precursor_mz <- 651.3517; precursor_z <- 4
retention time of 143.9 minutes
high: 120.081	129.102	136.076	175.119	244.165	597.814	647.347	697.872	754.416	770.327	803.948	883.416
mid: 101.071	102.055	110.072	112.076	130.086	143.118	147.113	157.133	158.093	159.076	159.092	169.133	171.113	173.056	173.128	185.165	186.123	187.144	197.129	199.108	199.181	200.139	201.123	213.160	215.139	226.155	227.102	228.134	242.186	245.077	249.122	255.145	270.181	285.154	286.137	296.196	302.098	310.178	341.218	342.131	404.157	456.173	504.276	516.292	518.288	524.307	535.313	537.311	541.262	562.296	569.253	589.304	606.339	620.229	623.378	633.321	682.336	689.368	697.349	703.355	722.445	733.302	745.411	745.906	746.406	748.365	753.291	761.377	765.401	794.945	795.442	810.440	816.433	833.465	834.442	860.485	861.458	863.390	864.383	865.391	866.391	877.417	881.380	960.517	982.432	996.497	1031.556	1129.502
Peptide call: DAKPEDNLLVLTVATKETEGFRR - 99%
Mods: none
Formula: C113H188N32O38
Calculated mass: 2601.3762 Da
Backbone bonds with an ion: 12 of 22
Source protein: Procollagen-lysine,2-oxoglutarate 5-dioxygenase 1 (PLOD1, Q02809)
Residues: 21-43
Neutral mass: 2601.378 Da
Peak assignments:
175.119 → y1
535.313 → y4
765.401 → y6
562.296 → y9++
597.814 → y10++
647.347 → y11++
697.872 → y12++
754.416 → y13++
803.948 → y14++
860.485 → y15++
541.262 → b5
770.327 → b7
883.416 → b8
996.497 → b9
158.093 → y1-NH3
518.288 → y4-NH3
748.365 → y6-NH3
877.417 → y7-NH3
589.304 → y10-NH3++
745.411 → y13-H2O++
745.906 → y13-NH3++
794.945 → y14-H2O++
795.442 → y14-NH3++
866.391 → b8-NH3
159.076 → a2
341.218 → NLL internal
342.131 → PED internal
456.173 → PEDN internal
569.253 → PEDNL internal
682.336 → PEDNLL internal
102.055 → immonium E
120.081 → immonium F
746.406 → y13-NH3++ M+1

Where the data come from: Sampled organism(s): Homo sapiens. Sample details: material: primary fibroblasts; treatment: interleukin 1-beta; extract: cytoplasmic fraction; method: Q Exactive, data-dependent, label-free. Fragmentation: HCD.